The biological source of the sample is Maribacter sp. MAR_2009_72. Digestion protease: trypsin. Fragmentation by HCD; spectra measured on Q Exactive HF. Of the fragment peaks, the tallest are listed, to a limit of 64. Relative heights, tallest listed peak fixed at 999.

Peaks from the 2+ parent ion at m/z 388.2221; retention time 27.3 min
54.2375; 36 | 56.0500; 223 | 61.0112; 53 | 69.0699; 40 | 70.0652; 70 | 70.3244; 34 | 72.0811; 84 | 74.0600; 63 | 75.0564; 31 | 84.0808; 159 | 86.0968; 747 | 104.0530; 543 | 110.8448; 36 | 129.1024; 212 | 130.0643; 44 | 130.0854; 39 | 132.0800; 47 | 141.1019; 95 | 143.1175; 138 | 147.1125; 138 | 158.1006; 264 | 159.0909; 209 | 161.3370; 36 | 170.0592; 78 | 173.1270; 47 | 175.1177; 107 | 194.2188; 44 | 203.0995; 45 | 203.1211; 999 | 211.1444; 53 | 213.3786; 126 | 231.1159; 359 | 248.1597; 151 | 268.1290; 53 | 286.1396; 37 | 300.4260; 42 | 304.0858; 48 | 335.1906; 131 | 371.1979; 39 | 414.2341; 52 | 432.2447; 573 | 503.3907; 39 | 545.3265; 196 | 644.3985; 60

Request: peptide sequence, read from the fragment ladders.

The precursor at m/z 388.2221, charge 2+, has a neutral mass of 774.430 Da.

y series, read from the C-terminus, beginning at water plus a proton (19.018):
y1 147.1125: +128.0947 = K
y2 248.1597: +101.0472 = T
y3 335.1906: +87.0309 = S
y4 432.2447: +97.0541 = P
y5 545.3265: +113.0818 = L/I
y6 644.3985: +99.0720 = V
What remains between the final y ion and the whole peptide (MH+)? 131.04 = M

So the match is MVLPSTK, and its mass works out to 774.431 Da. The steps do not tell L from I, so the letters chosen there are not shown by the ladders.

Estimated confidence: 99%
Matched peaks:
m/z 70.0652: immonium P
m/z 72.0811: immonium V
m/z 74.0600: immonium T
m/z 84.0808: immonium K-NH3
m/z 86.0968: immonium L/I
m/z 104.0530: immonium M
m/z 129.1024: y1-H2O
m/z 130.0854: y1-NH3
m/z 147.1125: y1
m/z 203.1211: a2
m/z 211.1444: internal-LP
m/z 231.1159: b2
m/z 248.1597: y2
m/z 268.1290: internal-PST-H2O
m/z 286.1396: internal-PST
m/z 335.1906: y3
m/z 414.2341: y4-H2O
m/z 432.2447: y4
m/z 545.3265: y5
m/z 644.3985: y6